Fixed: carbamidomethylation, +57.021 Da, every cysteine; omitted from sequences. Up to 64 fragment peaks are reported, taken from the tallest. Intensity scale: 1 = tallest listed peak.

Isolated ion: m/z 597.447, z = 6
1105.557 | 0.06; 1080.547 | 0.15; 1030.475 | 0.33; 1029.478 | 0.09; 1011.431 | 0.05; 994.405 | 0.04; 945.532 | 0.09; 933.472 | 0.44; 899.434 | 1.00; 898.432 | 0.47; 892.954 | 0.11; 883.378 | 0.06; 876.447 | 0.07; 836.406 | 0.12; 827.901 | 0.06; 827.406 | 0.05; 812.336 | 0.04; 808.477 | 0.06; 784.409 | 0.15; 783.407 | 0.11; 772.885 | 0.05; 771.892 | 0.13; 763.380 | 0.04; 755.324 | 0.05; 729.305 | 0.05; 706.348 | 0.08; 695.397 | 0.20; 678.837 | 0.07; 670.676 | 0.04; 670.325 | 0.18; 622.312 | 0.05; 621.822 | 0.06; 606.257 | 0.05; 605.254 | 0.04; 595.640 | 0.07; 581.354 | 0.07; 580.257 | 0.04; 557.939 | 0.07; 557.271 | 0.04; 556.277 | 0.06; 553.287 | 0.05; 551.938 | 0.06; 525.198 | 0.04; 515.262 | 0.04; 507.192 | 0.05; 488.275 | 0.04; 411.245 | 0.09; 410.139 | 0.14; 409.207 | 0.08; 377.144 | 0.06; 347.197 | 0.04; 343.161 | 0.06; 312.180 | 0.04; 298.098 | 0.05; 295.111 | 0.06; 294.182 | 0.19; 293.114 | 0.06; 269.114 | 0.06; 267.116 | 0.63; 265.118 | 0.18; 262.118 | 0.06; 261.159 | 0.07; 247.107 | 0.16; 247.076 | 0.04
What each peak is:
a2: 265.118
b2: 293.114
y2: 312.180
y3: 411.245
b4-18: 525.198
y9^2: 553.287
y14^3: 557.939
y5: 581.354
y15^3: 595.640
y10^2: 621.822
y11-17^2: 670.325
y11^2: 678.837
y6: 695.397
y13-17^2: 763.380
y13^2: 771.892
y7: 808.477
y14-18^2: 827.406
y14-17^2: 827.901
y14^2: 836.406
y15^2: 892.954
y8: 945.532
y9: 1105.557
First choice: EYYSEADASHCIQQILESVNHCHLNGIVHR, 0.90
Formula: C152H231N47O50S2
Intensity explained: 26%
Bond coverage: 13 of 29
Protein match: Calcium/calmodulin-dependent protein kinase type II subunit delta (CAMK2D, Q13557)
Organism: Homo sapiens
Neutral mass: 3578.638 Da

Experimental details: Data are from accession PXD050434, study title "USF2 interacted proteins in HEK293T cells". Sample: Homo sapiens. Protease: trypsin. The mass spectrometer used was Orbitrap Exploris 240, with HCD as the fragmentation method.